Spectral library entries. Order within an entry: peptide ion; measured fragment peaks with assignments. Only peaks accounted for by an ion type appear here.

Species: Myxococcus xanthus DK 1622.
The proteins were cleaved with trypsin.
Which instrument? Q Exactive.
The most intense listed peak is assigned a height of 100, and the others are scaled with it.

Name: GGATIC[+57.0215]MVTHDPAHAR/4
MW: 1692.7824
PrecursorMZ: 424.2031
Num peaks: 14
133.043 13 imm. C(cam)
175.119 39 y(1)
186.087 13 b(3)
246.156 15 y(2)
276.157 17 y(5)^2+
354.139 14 internal THD
383.216 14 y(3)
402.200 22 y(7)^2+
452.723 17 y(8)^2+
551.305 100 y(5)
567.775 18 y(10)^2+
647.793 31 y(11)^2+
666.332 20 y(6)
904.436 15 y(8)
Probability: 99%

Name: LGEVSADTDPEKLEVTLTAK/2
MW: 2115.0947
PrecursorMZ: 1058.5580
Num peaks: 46
147.113 17 y(1)
171.113 29 b(2)
187.072 10 internal GE
201.123 9 y(2)-NH3
218.150 34 y(2)
229.118 9 internal EV
272.161 8 a(3)
274.104 7 internal SAD
286.140 24 internal GEV
300.155 94 b(3)
319.198 51 y(3)
355.198 9 internal PEK
371.229 27 a(4)
373.172 11 internal GEVS
387.186 10 internal EVSA
399.224 25 b(4)
432.282 17 y(4)
486.256 10 b(5)
533.330 33 y(5)
539.283 8 b(6)-H2O
557.296 10 b(6)
614.861 12 y(11)^2+
632.397 16 y(6)
672.317 16 b(7)
696.394 14 internal PEKLEV
722.897 9 y(13)^2+
761.440 16 y(7)
780.414 9 y(14)^2+
815.932 13 y(15)^2+
859.446 26 y(16)^2+
874.527 13 y(8)
888.393 29 b(9)
908.981 20 y(17)^2+
973.499 7 y(18)^2+
1002.011 9 y(19)^2+
1002.624 7 y(9)
1049.550 27 precursor-H2O^2+
1228.715 100 y(11)
1343.744 19 y(12)
1444.791 25 y(13)
1484.719 14 b(14)
1559.819 29 y(14)
1583.771 14 b(15)
1630.859 19 y(15)
1717.885 36 y(16)
1797.912 8 b(17)
Probability: 99%

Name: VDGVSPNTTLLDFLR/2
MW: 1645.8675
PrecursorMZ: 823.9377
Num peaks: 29
120.081 14 imm. F
129.102 20 internal GV-CO
157.097 7 internal GV
175.119 18 y(1)
185.092 6 internal SP
187.107 9 a(2)
212.103 11 internal PN
215.102 15 b(2)
244.129 21 a(3)
272.124 62 b(3)
288.203 5 y(2)
313.151 6 internal PNT
343.197 24 a(4)
359.157 15 internal DGVS
371.192 6 b(4)
435.271 17 y(3)
440.215 8 b(5)-H2O
458.226 7 b(5)
550.300 13 y(4)
586.327 6 y(10)-H2O^2+
630.340 5 y(11)-NH3^2+
638.848 8 y(11)^2+
663.383 16 y(5)
877.513 17 y(7)
978.558 16 y(8)
1092.609 14 y(9)
1172.631 5 y(10)-NH3
1189.656 100 y(10)
1276.694 86 y(11)
Probability: 99%

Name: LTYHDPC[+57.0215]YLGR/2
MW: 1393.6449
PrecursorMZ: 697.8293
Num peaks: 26
110.072 32 imm. H
136.076 26 imm. Y
158.093 2 y(1)-NH3
175.120 10 y(1)
187.144 8 a(2)
197.129 11 b(2)-H2O
215.138 5 b(2)
232.140 3 y(2)
253.093 29 internal HD
273.134 6 internal YH-CO
301.130 11 internal YH
345.222 3 y(3)
360.192 2 b(3)-H2O
402.179 2 internal TYH
416.156 14 internal YHD
487.264 3 a(4)
508.286 2 y(4)
509.235 24 y(8)^2+
515.258 3 b(4)
590.758 11 y(9)^2+
630.290 13 b(5)
641.286 9 y(10)^2+
765.371 100 y(6)
880.397 27 y(7)
1017.463 11 y(8)
1180.506 3 y(9)
Probability: 99%

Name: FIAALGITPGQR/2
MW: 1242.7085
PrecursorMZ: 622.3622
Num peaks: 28
86.097 100 imm. L/I
101.071 5 imm. Q
115.087 5 internal AA-CO
120.081 63 imm. F
143.082 4 internal AA
143.118 9 internal LG-CO
157.134 7 internal IA-CO
171.113 5 internal LG
175.119 19 y(1)
185.129 9 internal IA
187.144 7 internal IT-CO
199.108 3 internal TP
215.140 6 internal IT
233.165 82 a(2)
256.165 16 internal IAA
261.160 49 b(2)
313.187 4 internal AALG
332.197 42 b(3)
375.239 12 a(4)
403.234 23 b(4)
440.223 10 y(4)-NH3
457.252 25 y(4)
558.300 28 y(5)
671.384 16 y(6)
728.405 91 y(7)
841.490 35 y(8)
912.527 24 y(9)
983.564 50 y(10)
Probability: 99%